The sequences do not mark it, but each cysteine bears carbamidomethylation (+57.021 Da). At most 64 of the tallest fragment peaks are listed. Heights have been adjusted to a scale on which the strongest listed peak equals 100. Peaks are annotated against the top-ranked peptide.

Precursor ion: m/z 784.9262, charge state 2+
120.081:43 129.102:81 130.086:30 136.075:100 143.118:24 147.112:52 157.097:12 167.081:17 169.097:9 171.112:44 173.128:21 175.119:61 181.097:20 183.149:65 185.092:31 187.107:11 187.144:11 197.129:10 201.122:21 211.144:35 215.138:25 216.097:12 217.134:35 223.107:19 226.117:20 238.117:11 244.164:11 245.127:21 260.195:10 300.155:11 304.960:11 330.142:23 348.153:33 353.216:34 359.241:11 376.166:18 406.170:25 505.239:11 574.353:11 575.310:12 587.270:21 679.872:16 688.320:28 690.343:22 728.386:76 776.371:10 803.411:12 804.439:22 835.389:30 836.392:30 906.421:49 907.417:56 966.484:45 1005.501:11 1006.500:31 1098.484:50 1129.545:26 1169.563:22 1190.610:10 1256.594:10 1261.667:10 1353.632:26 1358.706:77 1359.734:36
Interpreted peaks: y1+ +K = 147.112, y2+ +L = 260.195, y5+ +SLN = 574.353, y7+ +TE = 804.439, y11+ = 1190.610, y12+ +A = 1261.667, y13+ +P = 1358.706, y13++ = 679.872, y14++ +P = 728.386, b2+ +LP = 211.144, y1-H2O+ = 129.102, y1-NH3+ = 130.086, a2+ = 183.149, internal PAG = 226.117
Proposed sequence: LPPAGETVTESLNLK
Confidence in the match: 99%
Elemental formula: C69H117N17O24 | Theoretical neutral mass: 1567.8457 Da | Mass error: -5.0 ppm | Intensity explained: 29% | Bond coverage: 8 of 14 | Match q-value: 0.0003 | Protein match: Coiled-coil domain-containing protein 86 (Ccdc86, Q9JJ89) | Neutral mass: 1567.838 Da

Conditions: The analysed material came from Mus musculus. Proteomic profiling of mouse male germ cells isolated at nine sub-stages of spermatogenesis, from spermatogonia through meiosis to round spermatids. Each sample's peptides were split into five high-pH fractions and each fraction was analysed three times. Conditions of this sample: material: male germ cells; fraction: fraction 2. The protease used was trypsin. The mass spectrometer used was Q Exactive HF, with HCD as the fragmentation method.